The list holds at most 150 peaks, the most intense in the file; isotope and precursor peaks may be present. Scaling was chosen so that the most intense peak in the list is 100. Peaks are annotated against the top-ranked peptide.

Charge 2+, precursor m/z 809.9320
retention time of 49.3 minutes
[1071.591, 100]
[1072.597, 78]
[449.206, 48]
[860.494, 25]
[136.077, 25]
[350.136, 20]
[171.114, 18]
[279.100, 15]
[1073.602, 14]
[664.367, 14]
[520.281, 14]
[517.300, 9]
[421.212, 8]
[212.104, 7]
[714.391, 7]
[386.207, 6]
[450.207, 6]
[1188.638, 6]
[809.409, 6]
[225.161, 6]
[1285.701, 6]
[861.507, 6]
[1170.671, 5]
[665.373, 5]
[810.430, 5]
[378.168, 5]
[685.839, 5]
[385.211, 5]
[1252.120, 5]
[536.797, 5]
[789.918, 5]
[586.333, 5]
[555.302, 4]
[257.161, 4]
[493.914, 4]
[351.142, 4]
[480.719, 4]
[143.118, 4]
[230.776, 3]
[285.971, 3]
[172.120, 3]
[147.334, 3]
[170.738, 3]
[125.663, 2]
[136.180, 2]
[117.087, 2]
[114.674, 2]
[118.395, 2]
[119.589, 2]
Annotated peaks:
517.300  y4
664.367  y5
860.494  y7
1071.591  y9
1170.671  y10
1285.701  y11
171.114  b2
449.206  b4
257.161  y2-H2O
386.207  y3-H2O
143.118  a2
421.212  a4
212.104  int. PN
279.100  int. YD
350.136  int. AYD
378.168  int. YDV
714.391  int. PVFLEQ
136.077  Imm-Y
351.142  int. AYD 13C
450.207  b4 13C
665.373  y5 13C
1072.597  y9 13C
1073.602  y9 13C2
Call: VAYDVPNPVFLEQK
Probability correct: 99%
Modified residues: none; Calculated monoisotopic mass: 1617.8403 Da; Precursor mass error: +5.7 ppm; Protein: Lanosterol 14-alpha demethylase (CYP51A1, Q16850); Residues: 149-162

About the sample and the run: Organism(s): Homo sapiens. Spectra were acquired by HCD fragmentation.